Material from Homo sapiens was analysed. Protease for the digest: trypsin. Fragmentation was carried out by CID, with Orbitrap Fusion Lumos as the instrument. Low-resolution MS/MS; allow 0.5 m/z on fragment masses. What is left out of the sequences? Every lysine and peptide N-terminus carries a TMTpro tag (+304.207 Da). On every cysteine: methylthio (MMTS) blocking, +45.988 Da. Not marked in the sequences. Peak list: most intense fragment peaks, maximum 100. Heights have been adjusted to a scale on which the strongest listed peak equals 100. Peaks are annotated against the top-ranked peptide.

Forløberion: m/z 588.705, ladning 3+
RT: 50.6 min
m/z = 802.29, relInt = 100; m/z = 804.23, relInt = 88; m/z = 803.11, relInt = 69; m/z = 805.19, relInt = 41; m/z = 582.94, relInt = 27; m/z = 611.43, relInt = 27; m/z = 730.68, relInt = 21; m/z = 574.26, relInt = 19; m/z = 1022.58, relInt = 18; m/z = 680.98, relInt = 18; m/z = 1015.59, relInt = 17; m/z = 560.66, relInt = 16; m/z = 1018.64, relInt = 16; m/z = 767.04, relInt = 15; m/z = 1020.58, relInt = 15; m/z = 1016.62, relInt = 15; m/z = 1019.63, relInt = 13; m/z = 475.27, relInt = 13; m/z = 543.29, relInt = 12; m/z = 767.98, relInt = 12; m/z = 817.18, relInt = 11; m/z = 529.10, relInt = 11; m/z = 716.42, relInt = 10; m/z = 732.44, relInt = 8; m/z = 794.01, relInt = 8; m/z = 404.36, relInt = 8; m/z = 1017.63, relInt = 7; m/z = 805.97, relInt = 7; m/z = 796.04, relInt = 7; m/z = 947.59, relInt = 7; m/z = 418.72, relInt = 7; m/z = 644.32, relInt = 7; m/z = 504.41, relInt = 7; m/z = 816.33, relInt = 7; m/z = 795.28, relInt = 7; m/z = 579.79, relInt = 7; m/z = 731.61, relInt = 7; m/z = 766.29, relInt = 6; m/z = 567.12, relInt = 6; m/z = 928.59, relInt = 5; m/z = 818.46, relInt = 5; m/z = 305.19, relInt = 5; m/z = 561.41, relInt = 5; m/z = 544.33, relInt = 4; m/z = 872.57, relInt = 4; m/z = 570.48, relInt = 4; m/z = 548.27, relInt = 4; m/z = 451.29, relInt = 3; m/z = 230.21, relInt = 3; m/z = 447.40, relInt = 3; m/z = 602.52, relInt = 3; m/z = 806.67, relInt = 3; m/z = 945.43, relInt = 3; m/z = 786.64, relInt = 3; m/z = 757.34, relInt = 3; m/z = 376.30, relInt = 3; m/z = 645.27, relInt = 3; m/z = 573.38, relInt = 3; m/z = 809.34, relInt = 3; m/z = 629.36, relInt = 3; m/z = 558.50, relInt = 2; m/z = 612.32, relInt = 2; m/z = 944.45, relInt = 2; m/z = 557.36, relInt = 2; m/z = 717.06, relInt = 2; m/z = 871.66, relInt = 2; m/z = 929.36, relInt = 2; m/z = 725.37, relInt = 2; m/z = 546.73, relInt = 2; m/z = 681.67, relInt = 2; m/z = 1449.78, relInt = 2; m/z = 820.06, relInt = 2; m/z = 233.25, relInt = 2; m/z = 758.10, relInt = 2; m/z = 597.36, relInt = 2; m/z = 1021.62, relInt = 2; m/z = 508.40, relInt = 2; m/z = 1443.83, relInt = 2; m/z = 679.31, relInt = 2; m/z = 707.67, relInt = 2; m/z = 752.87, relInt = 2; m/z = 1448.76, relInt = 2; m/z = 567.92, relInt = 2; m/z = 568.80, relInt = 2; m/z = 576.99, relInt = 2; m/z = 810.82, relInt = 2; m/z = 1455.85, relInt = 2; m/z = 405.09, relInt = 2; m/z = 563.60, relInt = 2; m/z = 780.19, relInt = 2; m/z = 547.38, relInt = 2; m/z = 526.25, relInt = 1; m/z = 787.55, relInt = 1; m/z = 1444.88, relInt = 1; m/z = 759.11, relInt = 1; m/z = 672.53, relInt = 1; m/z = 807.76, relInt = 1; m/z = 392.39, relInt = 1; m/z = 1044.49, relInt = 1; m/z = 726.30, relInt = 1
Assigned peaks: 582.94 parent-H2O 3+, 611.43 b6 2+, 680.98 y10 2+, 560.66 b5 2+, 767.04 b9 2+, 543.29 y5, 716.42 b8 2+, 404.36 b1, 644.32 y6, 504.41 b4 2+, 928.59 y9, 544.33 y5 iso1, 447.40 b3 2+, 757.34 y7, 376.30 a1, 645.27 y6 iso1, 871.66 y8
Proposed peptide: VKGNLTPLTGR
Estimated probability: 99%
Not ruled out: none found
Chemical formula: C66[13C]14H140N18[15N]4O21
Calculated mass: 1763.0914 Da
Explained intensity: 20%
Cleavages seen: 8 of 10
Protein match: Surfeit locus protein 6 (SURF6, O75683)